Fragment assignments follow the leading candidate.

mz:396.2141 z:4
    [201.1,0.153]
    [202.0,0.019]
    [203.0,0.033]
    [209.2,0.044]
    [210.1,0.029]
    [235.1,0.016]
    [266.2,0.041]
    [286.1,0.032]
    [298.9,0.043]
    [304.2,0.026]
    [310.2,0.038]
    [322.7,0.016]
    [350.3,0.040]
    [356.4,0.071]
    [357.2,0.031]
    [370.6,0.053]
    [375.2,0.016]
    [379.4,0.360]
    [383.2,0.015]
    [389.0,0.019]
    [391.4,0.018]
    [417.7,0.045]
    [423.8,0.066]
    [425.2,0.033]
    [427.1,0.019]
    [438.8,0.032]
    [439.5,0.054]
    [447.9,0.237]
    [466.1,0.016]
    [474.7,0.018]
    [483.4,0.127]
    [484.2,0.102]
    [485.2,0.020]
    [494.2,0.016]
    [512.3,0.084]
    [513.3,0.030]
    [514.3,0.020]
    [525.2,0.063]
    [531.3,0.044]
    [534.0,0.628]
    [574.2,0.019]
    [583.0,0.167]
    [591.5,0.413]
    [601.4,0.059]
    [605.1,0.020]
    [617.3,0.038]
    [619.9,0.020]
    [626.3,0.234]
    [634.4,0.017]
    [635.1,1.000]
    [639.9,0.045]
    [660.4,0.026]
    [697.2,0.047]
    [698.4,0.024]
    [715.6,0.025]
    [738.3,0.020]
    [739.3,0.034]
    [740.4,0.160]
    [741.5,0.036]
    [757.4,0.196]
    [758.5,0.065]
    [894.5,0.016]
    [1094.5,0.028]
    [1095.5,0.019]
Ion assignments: 201.1: b2; 266.2: y4 2+; 286.1: a3; 379.4: y6 2+; 447.9: y7 2+; 483.4: y8 2+; 531.3: y4; 534.0: y9 2+; 591.5: y10 2+; 617.3: b6; 635.1: y11 2+; 660.4: y5; 740.4: y6-NH3; 741.5: y6-NH3 isotope; 757.4: y6; 758.5: y6 isotope; 894.5: y7
Hits:
- SILSDTAHPESLRR | 99%
Mods: none | Chemical formula: C66H112N22O23 | Precursor error: +0.1 ppm | Share of listed intensity explained: 65% | Bonds covered: 9 of 13 | From protein: Kettin homolog (ketn-1, V6CLP5) | Residues: 1958-1971 | Protein's organism: Caenorhabditis elegans | Measured neutral mass: 1580.827 Da

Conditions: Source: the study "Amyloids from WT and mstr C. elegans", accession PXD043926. organism=Caenorhabditis elegans. Protease used: trypsin. The measurements used Orbitrap Fusion Lumos as the mass spectrometer and HCD for fragmentation. The fragment scans are low resolution (about ±0.5 m/z).